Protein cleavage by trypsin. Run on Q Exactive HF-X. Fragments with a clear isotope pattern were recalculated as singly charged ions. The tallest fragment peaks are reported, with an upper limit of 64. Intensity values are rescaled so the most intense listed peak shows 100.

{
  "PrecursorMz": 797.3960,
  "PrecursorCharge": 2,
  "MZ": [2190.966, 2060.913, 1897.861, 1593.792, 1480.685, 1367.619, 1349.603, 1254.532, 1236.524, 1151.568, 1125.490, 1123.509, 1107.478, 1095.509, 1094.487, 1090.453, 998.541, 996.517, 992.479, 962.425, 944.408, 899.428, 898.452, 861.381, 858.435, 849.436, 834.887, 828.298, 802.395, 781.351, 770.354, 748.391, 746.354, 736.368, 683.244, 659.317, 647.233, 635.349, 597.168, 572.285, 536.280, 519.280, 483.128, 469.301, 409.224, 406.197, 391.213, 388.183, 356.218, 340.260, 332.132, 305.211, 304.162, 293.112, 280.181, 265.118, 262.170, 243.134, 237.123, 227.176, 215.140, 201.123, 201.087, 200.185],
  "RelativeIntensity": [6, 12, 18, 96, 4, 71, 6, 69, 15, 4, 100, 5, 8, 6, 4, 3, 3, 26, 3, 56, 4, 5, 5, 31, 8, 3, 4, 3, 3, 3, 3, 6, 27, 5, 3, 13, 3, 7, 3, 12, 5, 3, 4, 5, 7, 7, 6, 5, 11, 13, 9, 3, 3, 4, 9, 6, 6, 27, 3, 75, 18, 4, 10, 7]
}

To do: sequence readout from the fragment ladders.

The precursor ion (m/z 797.3960, charge 2+) has a neutral mass of 1592.777 Da.

y ladder from the C-terminus, baseline water + proton = 19.018:
y 280.181: +261.163 = an unresolved gap
y 409.224: +129.043 = E
y 572.285: +163.061 = Y
y 659.317: +87.032 = S
y 746.354: +87.037 = S
y 861.381: +115.027 = D
y 962.425: +101.044 = T
y 1125.490: +163.065 = Y
y 1254.532: +129.042 = E
y 1367.619: +113.087 = L/I
y 1480.685: +113.066 = L/I
Going from the last y ion to the whole peptide (MH+): 113.10 = L/I

With a proton (1.007) as the starting point, the b ladder from the N-terminus reads:
b2 227.176: +226.169 = perhaps L/I + L/I
b3 340.260: +113.084 = L/I
b4 469.301: +129.041 = E

Putting the steps together: LLLEYTDSSYE(261.163 Da). This is not a full sequence. Any L could be I.

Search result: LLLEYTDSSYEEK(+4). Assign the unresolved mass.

261.163 Da is EK(+4), whose residues add up to 261.163.
Total: 1592.776 Da calculated, 1592.777 Da from the precursor.

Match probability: 0.99
Explained peaks: int. LE-CO (215.140), b2 (227.176), int. YT-CO (237.123), int. LE (243.134), y2-H2O (262.170), int. YT (265.118), y2 (280.181), int. EY (293.112), b3 (340.260), int. LLE (356.218), y3-H2O (391.213), int. LEY (406.197), y3 (409.224), b4 (469.301), int. LLEY (519.280), y4 (572.285), y5 (659.317), y6 (746.354), y7 (861.381), y8-H2O (944.408), y8 (962.425), y9-H2O (1107.478), y9 (1125.490), y10-H2O (1236.524), y10 (1254.532), y11-H2O (1349.603), y11 (1367.619), y12 (1480.685), p (1593.792)